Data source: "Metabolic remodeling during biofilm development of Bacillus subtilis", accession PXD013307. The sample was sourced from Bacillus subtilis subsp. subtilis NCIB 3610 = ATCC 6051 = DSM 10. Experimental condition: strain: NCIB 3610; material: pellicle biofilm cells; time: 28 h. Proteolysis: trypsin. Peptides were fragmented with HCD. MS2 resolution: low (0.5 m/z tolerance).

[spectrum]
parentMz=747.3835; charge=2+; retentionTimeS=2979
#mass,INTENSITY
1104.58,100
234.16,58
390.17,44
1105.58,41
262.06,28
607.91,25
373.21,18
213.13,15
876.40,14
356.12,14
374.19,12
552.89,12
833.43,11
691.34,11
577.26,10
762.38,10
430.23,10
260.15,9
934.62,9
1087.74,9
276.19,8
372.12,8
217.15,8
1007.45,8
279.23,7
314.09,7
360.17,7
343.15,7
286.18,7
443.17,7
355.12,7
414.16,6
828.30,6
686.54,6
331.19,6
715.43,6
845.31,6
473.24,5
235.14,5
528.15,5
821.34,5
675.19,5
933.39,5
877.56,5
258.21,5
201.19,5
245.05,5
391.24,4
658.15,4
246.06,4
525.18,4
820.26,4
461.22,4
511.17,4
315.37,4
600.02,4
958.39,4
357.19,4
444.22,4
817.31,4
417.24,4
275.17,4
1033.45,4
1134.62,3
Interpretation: NFQPMNANFGLLK - 0.99
PTMs: none
Formula: C68H104N18O18S
Share of listed intensity explained: 60%
Bond coverage: 10 of 12
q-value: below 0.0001
Protein: Methylenetetrahydrofolate--tRNA-(uracil-5-)-methyltransferase TrmFO (trmFO, P39815)
Organism: Bacillus subtilis
Residues the ladder does not order: N1-F2, L12-K13
Annotated peaks: y2 260.15, y3 373.21, y4 430.23, y5 577.26, y6 691.34, y7 762.38, y8 876.40, y9 1007.45, y10 1104.58, y10^2+ 552.89, b2 262.06, b3 390.17, y3-H2O 355.12, y3-NH3 356.12, b2-NH3 245.05, b3-H2O 372.12, a2 234.16, y3-NH3 isotope 357.19, b3 isotope 391.24, y8 isotope 877.56, y10 isotope 1105.58